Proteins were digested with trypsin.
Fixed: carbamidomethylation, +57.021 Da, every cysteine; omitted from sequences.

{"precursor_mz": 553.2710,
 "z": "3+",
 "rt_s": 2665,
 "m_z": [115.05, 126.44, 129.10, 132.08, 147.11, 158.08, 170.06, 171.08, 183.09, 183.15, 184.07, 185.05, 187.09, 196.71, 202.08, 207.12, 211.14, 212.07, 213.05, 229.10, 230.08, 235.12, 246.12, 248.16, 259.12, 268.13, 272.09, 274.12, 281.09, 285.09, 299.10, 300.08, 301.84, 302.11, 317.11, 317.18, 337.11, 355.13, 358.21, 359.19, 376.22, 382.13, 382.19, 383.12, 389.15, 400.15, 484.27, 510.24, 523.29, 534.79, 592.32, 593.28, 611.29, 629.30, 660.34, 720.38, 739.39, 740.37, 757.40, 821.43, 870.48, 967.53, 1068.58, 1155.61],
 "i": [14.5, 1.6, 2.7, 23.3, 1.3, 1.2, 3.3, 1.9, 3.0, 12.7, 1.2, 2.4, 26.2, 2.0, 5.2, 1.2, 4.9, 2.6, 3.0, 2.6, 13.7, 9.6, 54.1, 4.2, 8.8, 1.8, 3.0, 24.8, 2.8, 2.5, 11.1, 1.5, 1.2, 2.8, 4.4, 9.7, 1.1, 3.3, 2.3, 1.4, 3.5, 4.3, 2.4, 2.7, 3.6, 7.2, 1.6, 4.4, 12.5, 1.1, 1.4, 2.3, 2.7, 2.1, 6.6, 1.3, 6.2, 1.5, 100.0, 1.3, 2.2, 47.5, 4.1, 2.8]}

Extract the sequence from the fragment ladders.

The 3+ precursor ion, m/z 553.2710, has neutral mass 1656.791 Da.

The y ladder begins at 19.018 (water plus a proton) and is read from the C-terminus:
y1 147.11: +128.09 = K
y2 248.16: +101.05 = T
y3 376.22: +128.06 = Q
y4 523.29: +147.07 = F
y5 660.34: +137.05 = H
y6 757.40: +97.06 = P
y7 870.48: +113.08 = L/I
y8 967.53: +97.05 = P
y9 1068.58: +101.05 = T
y10 1155.61: +87.03 = S
Whole peptide (MH+) minus the last y ion: 502.19 = an unresolved gap

b ladder, starting at 1.007 for a proton, read from the N-terminus:
b2 274.12: +273.11 = a gap (could be C(+57.02) + L/I, or S + W, in either order)
b3 389.15: +115.03 = D

Between the cleavages of b 389.15 and y 1155.61, by the precursor mass: 114.05 = N

Result: <273.11>DNSTPLPHFQTK, incomplete where a mass is shown. L stands for leucine or isoleucine, which have the same mass.

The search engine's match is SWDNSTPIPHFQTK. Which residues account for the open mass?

- SW: calculated 273.111, observed 273.11
Peptide mass: 1656.790 Da (calculated).

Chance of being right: 99%
Identified fragments: y6 757.40; a2 246.12; y8 967.53; b2 274.12; DN internal 230.08; PI-CO internal 183.15; y4 523.29; DNS-H2O internal 299.10; PH internal 235.12; y5 660.34; y6-H2O 739.39; NS internal 202.08; PI internal 211.14; PHFQ internal 510.24; DNS internal 317.11; y2 248.16; y9 1068.58; b3 389.15; y3 376.22; y10 1155.61; WD internal 302.11; y1-H2O 129.10; PHFQT internal 611.29; PHF internal 382.19; y3-H2O 358.21; y7 870.48; y8^2 484.27; y6-NH3 740.37; PIPHF internal 592.32; y3-NH3 359.19; PIPHFQ internal 720.38; y1 147.11; PH-CO internal 207.12; NS-H2O internal 184.07; y9^2 534.79